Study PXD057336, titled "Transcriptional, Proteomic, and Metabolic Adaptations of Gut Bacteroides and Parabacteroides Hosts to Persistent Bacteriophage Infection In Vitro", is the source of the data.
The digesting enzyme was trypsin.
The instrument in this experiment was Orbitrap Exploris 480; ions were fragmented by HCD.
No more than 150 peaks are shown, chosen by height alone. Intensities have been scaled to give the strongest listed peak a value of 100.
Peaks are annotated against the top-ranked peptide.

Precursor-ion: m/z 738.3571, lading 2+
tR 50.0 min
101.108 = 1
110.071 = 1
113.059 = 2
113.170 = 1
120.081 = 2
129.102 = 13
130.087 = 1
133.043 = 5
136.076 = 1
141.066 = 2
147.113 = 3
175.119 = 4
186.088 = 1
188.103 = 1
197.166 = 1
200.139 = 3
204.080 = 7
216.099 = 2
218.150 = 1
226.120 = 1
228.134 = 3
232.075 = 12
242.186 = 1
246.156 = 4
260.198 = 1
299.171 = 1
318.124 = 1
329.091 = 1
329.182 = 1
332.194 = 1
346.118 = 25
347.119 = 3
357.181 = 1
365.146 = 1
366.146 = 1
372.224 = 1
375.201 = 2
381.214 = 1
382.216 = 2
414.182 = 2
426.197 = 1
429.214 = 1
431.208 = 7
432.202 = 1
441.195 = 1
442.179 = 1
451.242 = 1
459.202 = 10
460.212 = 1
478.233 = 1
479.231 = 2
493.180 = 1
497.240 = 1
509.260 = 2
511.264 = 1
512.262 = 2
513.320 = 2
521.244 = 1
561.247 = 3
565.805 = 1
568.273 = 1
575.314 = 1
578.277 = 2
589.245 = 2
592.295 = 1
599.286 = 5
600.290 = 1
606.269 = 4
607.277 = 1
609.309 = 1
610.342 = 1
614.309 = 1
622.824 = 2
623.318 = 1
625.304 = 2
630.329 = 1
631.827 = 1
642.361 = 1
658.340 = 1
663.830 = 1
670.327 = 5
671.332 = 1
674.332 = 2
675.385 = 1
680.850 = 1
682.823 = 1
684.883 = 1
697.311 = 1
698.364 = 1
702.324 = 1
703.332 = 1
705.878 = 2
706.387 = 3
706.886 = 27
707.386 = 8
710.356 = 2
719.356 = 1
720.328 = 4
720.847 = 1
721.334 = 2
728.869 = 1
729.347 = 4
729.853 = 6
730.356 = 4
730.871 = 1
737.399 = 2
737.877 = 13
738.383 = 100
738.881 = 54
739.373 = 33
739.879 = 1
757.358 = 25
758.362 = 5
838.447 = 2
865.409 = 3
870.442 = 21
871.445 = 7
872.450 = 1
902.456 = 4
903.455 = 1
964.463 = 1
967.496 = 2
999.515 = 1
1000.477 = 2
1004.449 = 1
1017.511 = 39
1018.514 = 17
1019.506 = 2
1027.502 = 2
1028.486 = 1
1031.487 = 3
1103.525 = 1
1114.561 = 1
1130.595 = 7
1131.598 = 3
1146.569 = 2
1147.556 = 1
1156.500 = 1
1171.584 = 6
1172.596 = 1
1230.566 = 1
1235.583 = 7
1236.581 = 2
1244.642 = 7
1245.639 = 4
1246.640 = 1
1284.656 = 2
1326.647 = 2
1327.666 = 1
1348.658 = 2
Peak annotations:
m/z 110.07: immonium H
m/z 120.08: immonium F
m/z 133.04: a1+
m/z 175.12: y1+
m/z 186.09: int AN
m/z 200.14: int NI-CO
m/z 204.08: a2+
m/z 228.13: int NI
m/z 232.08: b2+
m/z 246.16: y2+
m/z 299.17: int ANI
m/z 318.12: a3+
m/z 329.09: b3-NH3+
m/z 346.12: b3+
m/z 347.12: b3+ M+1
m/z 375.20: y3+
m/z 431.21: a4+
m/z 441.20: b4-H2O+
m/z 442.18: b4-NH3+
m/z 459.20: b4+
m/z 509.26: y9++
m/z 512.26: y4+
m/z 565.81: y10++
m/z 578.28: a5+
m/z 589.25: b5-NH3+
m/z 599.29: y5+
m/z 600.29: y5+ M+1
m/z 606.27: b5+
m/z 607.28: b5+ M+1
m/z 614.31: y11-NH3++
m/z 622.82: y11++
m/z 658.34: y12++
m/z 670.33: y6+
m/z 671.33: y6+ M+1
m/z 702.32: b6-NH3+
m/z 703.33: b6-NH3+ M+1
m/z 719.36: b6+
m/z 729.35: prec-H2O++
m/z 729.85: prec-H2O++ M+1
m/z 730.36: prec-H2O++ M+2
m/z 757.36: y7+
m/z 758.36: y7+ M+1
m/z 870.44: y8+
m/z 871.45: y8+ M+1
m/z 872.45: y8+ M+2
m/z 964.46: b9+
m/z 1000.48: y9-NH3+
m/z 1017.51: y9+
m/z 1018.51: y9+ M+1
m/z 1130.60: y10+
m/z 1131.60: y10+ M+1
m/z 1230.57: b11+
m/z 1244.64: y11+
m/z 1245.64: y11+ M+1
m/z 1246.64: y11+ M+2
Proposed peptide: C[Carbamidomethyl]ANIFISASHEAR
Confidence in the match: high, 99%
Elemental formula: C62H98N20O20S | Theoretical neutral mass: 1474.6987 Da | Error: +0.6 ppm | Explained intensity: 42%
Probable co-eluting peptide: KIGFEGGQM[Oxidation]PLQR, 2+, precursor 738.89. Ions: b2+ 242.19, b5+ 575.31, y8+ 902.46, y9+ 1031.49, y11+ 1235.58